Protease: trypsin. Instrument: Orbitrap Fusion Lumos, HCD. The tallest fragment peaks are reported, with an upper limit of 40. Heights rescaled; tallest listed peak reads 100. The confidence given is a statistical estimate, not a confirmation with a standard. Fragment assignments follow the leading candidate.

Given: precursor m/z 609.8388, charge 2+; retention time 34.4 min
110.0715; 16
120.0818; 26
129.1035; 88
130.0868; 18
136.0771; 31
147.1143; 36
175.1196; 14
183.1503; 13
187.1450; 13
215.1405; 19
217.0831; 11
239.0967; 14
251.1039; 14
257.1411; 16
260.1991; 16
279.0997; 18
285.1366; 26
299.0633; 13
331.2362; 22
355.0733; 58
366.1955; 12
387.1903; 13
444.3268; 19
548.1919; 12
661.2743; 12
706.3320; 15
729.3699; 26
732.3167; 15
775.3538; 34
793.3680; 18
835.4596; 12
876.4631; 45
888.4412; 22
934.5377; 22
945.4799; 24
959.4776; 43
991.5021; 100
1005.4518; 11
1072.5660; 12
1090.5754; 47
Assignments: 129.1035 (y1-H2O), 130.0868 (y1-NH3), 147.1143 (y1), 257.1411 (b5-H2O++), 260.1991 (y2), 331.2362 (y3), 444.3268 (y4), 775.3538 (b7), 888.4412 (b8), 959.4776 (b9), 991.5021 (y9), 1072.5660 (b10), 1090.5754 (y10)
Possible identities: {"KVDSTEDIAIK": "99%"}
PTMs: none
Elemental formula: C52H91N13O20
Theoretical neutral mass: 1217.6503 Da
Matched intensity: 48%
Backbone bonds with an ion: 6 of 10
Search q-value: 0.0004
Measured neutral mass: 1217.663 Da
Order not shown by the fragments: D3-D7